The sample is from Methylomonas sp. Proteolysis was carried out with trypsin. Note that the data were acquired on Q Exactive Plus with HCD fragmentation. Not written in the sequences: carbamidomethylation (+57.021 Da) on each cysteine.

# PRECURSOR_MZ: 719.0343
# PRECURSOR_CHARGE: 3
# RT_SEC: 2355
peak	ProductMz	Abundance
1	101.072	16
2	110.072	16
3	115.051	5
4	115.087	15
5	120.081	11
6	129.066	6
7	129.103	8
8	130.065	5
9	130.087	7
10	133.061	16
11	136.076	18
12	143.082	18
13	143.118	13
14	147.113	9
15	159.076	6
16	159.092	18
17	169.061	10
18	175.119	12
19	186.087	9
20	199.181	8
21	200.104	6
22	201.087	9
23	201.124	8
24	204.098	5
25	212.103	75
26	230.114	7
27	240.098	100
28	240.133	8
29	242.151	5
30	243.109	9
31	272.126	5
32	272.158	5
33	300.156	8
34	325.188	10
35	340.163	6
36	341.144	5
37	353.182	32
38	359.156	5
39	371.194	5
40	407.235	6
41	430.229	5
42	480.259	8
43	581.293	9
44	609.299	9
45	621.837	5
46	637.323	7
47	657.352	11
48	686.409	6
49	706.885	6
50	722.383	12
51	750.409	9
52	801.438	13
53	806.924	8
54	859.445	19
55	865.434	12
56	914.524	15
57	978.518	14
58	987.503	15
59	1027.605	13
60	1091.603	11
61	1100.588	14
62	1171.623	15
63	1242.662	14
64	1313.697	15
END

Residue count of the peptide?
It has 22 residues.

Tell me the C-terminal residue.
Arginine, symbol R.

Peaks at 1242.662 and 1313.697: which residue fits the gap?
The spacing of 71.035 matches alanine (A), whose residue mass is 71.037.

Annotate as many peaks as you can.
175.119 [y1]; 480.259 [y4]; 609.299 [y5]; 722.383 [y6]; 859.445 [y7]; 430.229 [y7++]; 987.503 [y8]; 1100.588 [y9]; 1171.623 [y10]; 1242.662 [y11]; 621.837 [y11++]; 1313.697 [y12]; 657.352 [y12++]; 706.885 [y13++]; 806.924 [y15++]; 143.082 [b2]; 200.104 [b3]; 353.182 [y6-NH3++]; 865.434 [b19-NH3++]; 115.087 [a2]; 186.087 [int AGG]; 212.103 [int SAA-H2O]; 230.114 [int SAA]; 242.151 [int VAA]; 243.109 [int GGQ]; 272.126 [int AAE]; 300.156 [int AEV]; 359.156 [int SAAE]; 371.194 [int AAEV]; 101.072 [Q immonium]; 110.072 [H immonium]; 136.076 [Y immonium]

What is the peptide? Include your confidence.
1. AAGGQSAAEVAAALQHLEAAYR (0.99)

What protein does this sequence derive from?
Serine/threonine protein kinase (A1507_05830, A0A177NPS9, Methylomonas koyamae), residues 27 to 48.

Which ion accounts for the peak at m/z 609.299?
The annotation at m/z 609.299 is y5, which stands for the last 5 residues (EAAYR), charge 1+.

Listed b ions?
b2 and b3.